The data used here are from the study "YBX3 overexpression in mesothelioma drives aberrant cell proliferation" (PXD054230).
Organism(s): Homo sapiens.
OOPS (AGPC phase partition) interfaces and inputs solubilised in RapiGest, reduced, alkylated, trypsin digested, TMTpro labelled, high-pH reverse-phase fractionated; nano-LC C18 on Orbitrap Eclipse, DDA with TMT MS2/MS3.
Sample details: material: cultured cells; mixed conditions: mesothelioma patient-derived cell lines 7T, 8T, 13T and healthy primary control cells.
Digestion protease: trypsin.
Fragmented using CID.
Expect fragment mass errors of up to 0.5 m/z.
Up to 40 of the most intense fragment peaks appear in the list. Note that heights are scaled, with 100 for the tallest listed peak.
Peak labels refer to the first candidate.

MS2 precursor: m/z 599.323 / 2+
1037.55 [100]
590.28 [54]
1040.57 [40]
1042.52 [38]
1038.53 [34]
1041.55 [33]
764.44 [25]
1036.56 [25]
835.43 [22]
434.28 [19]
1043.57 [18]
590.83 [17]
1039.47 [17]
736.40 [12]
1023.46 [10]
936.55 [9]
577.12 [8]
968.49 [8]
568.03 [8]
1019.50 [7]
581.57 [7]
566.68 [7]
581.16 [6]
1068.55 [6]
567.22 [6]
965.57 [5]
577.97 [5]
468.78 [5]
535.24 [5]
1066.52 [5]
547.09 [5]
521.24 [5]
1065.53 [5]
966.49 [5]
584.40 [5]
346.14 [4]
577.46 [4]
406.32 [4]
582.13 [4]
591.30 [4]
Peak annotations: 764.44 y7, 434.28 b1 +[TMTpro]-E, 521.24 b2 +S, 736.40 b4 +SQ, 835.43 b5 +V, 936.55 b6 +T, 1023.46 b7 +S, 346.14 y3-NH3, 406.32 a1
Sequence: [TMTpro]-ESSQVTSR, probability 0.99
Mods: a TMTpro tag on the N-terminus; Calculated mass: 1196.6322 Da; Protein: Vacuolar protein sorting-associated protein 45 (VPS45, Q9NRW7); Organism: Homo sapiens; Measured neutral mass: 1196.631 Da